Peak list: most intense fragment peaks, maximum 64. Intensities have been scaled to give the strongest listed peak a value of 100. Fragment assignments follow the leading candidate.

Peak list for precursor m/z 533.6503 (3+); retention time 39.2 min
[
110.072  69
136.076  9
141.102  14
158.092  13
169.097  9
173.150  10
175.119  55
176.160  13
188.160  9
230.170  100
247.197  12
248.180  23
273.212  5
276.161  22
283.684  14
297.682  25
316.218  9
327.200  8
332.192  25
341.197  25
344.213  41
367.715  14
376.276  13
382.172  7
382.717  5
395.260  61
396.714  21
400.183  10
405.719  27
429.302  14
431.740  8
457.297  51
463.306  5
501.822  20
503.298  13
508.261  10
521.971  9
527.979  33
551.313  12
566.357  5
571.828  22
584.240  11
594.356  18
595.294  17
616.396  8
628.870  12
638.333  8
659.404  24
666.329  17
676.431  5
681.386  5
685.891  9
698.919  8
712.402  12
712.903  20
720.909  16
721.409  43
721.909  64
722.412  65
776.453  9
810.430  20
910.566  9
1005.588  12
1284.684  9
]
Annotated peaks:
immonium H: 110.07
y1-17: 158.09
y1: 175.12
whole tag: 230.17
b3^2+: 297.68
a1: 316.22
b4-18^2+: 332.19
b4^2+: 341.20
b1: 344.21
y5^2+: 395.26
b5-18^2+: 396.71
b5^2+: 405.72
a2: 429.30
b2: 457.30
y7^2+: 503.30
precursor-17^3+: 527.98
a3: 566.36
y8^2+: 571.83
b3: 594.36
y4-17: 659.40
y4: 676.43
b4: 681.39
b5: 810.43
y7: 1005.59
Suggested sequence: [TMT6plex]-NLHSEISGK[TMT6plex]R - almost certain, 99%
Mods: a TMT 6/10/11-plex tag on the N-terminus and a TMT 6/10/11-plex tag on K9
Calculated monoisotopic mass: 1597.9306 Da
Precursor error: -0.9 ppm
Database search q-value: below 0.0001
From protein: Desmoplakin (Dsp, E9Q557)
Location: 944-953
Species: Mus musculus
Measured neutral mass: 1597.929 Da

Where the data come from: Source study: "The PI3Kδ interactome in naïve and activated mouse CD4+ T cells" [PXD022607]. Organism of origin: Mus musculus. Sample conditions: material: CD4+ T cell blasts; extract: streptavidin affinity purification; mixed: p110δ-AviTag vs control pull-down, unstimulated vs TCR-stimulated. Digestion of the proteins employed trypsin. Setup: Q Exactive Plus, HCD.